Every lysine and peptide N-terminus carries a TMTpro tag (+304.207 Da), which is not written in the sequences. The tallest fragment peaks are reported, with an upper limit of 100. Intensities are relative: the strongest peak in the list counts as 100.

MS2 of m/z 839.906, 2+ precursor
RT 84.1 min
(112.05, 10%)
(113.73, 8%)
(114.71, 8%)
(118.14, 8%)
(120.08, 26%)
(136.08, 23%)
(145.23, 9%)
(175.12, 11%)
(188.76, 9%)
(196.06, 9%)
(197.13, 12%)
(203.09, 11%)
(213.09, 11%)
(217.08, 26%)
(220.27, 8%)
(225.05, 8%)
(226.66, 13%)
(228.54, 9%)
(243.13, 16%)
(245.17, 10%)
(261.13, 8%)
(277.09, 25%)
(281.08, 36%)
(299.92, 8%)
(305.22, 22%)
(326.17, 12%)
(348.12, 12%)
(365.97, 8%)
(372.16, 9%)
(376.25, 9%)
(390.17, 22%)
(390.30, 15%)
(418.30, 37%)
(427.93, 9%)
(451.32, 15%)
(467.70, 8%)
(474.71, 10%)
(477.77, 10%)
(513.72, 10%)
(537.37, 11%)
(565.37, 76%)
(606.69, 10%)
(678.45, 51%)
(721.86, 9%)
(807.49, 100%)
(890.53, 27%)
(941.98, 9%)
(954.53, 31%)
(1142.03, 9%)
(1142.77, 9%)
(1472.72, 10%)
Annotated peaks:
y2 +M[+15.9949]D: 281.08
b1 +L: 418.30
b2 +F: 565.37
b3 +L: 678.45
b4 +E: 807.49
b5 +M[+15.9949]: 954.53
y2-CH4SO: 217.08
y3-CH4SO: 348.12
b5-CH4SO: 890.53
a1: 390.30
a2: 537.37
int(AM): 203.09
int(LE): 243.13
int(M[+15.9949]L): 261.13
int(EM[+15.9949]): 277.09
int(LEM[+15.9949]-H2O): 372.16
int(LEM[+15.9949]): 390.17
imm. F: 120.08
intact tag: 305.22
Ranking:
#1 LFLEM[+15.9949]LEAMM[+15.9949]D (0.95)
Intensity explained: 63%
Bond coverage: 6 of 10
Residues the ladder does not order: L6-M9, M10-D11

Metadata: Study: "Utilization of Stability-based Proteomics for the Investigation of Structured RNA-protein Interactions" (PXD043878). Sampled organism(s): Homo sapiens. Sample details: strain: LNCaP; material: nuclear lysate. For digestion, trypsin was used. Instrument = Orbitrap Exploris 480; fragmentation = HCD.